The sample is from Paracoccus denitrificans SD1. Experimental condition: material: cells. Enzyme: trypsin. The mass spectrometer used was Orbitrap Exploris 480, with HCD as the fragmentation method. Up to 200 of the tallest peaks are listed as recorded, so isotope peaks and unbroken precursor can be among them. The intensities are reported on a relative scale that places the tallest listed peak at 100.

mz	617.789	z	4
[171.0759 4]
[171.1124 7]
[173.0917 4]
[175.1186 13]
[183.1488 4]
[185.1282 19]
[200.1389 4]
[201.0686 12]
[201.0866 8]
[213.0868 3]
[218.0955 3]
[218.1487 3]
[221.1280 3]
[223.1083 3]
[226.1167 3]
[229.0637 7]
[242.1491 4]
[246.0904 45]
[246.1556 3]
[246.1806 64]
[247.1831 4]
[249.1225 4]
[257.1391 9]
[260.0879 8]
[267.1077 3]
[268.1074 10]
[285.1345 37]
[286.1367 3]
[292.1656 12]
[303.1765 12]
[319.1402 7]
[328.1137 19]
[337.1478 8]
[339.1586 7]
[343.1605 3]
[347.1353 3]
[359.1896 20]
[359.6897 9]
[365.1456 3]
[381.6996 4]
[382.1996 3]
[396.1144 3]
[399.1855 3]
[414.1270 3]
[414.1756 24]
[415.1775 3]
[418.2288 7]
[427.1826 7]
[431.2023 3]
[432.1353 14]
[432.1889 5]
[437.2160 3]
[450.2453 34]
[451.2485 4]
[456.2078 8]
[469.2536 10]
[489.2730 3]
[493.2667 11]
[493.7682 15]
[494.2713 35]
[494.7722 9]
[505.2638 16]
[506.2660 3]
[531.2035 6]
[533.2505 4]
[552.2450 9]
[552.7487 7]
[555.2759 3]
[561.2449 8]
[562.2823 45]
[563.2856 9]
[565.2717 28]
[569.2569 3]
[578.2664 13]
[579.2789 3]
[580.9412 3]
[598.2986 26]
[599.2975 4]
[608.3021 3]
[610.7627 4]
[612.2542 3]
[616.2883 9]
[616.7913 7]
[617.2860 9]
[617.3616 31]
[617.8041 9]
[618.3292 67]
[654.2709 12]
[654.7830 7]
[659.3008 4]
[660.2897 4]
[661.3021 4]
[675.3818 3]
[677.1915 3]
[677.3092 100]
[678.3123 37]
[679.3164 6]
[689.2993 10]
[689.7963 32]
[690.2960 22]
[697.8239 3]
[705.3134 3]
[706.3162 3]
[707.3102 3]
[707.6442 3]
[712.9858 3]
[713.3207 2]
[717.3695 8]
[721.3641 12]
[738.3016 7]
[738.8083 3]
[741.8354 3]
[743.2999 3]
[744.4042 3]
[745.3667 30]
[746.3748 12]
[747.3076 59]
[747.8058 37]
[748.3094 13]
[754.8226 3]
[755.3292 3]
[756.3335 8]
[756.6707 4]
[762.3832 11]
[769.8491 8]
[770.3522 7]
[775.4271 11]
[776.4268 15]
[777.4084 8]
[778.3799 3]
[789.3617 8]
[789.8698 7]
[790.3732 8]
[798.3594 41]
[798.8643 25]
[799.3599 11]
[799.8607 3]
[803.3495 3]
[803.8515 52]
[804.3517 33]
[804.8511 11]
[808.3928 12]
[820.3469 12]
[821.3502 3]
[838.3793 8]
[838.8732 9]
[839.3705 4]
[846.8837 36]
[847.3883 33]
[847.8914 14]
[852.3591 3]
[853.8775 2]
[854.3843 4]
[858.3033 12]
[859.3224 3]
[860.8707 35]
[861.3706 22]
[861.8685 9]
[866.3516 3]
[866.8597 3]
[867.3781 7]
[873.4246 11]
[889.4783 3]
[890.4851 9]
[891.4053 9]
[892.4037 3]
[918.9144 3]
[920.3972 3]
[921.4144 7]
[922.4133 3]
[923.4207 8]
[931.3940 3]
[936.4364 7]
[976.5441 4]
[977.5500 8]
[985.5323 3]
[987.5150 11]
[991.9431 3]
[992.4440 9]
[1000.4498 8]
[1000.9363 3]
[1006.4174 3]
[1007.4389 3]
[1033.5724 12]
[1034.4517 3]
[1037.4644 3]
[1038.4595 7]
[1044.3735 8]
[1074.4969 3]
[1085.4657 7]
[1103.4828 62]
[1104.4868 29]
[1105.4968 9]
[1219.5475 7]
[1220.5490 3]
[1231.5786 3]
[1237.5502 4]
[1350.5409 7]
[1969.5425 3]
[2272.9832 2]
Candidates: {"AIFHEFQGGSYKPDDVDGSGDVK": 0.99}
Modified residues: none; Explained intensity: 39%; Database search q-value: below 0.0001; Protein: 2-oxoglutarate dehydrogenase E1 component (Pden_0555, A1AZH3); Protein's organism: Paracoccus denitrificans
Assigned peaks: 185.1282 is b2, 246.1806 is y2, 247.1831 is y2 iso1, 260.0879 is internal-DGS, 328.1137 is internal-PDD, 339.1586 is y7 2+, 365.1456 is internal-GGSY, 414.1756 is internal-FHE, 415.1775 is internal-FHE iso1, 418.2288 is y4, 427.1826 is internal-PDDV, 437.2160 is b7 2+, 456.2078 is internal-KPDD, 469.2536 is b4, 505.2638 is y5, 506.2660 is y5 iso1, 552.2450 is y11 2+, 552.7487 is y11 2+ iso1, 561.2449 is internal-FHEF, 562.2823 is y6, 563.2856 is y6 iso1, 598.2986 is b5, 599.2975 is b5 iso1, 659.3008 is y7-H2O, 677.3092 is y7, 678.3123 is y7 iso1, 679.3164 is y7 iso2, 697.8239 is y13 2+, 712.9858 is y20 3+, 713.3207 is y20 3+ iso1, 717.3695 is a6, 745.3667 is b6, 746.3748 is b6 iso1, 769.8491 is y15 2+, 770.3522 is y15 2+ iso1, 798.3594 is y16 2+, 798.8643 is y16 2+ iso1, 799.3599 is y16 2+ iso2, 799.8607 is y16 2+ iso3, 838.3793 is b15-NH3 2+, 846.8837 is b15 2+, 847.3883 is b15 2+ iso1, 847.8914 is b15 2+ iso2, 853.8775 is y17-NH3 2+, 854.3843 is y17-NH3 2+ iso1, 873.4246 is b7, 891.4053 is y9, 892.4037 is y9 iso1, 1000.4498 is y19 2+, 1074.4969 is b10, 1085.4657 is y11-H2O, 1103.4828 is y11, 1104.4868 is y11 iso1, 1105.4968 is y11 iso2, 1219.5475 is b11-H2O, 1220.5490 is b11-H2O iso1, 1231.5786 is y12, 1237.5502 is b11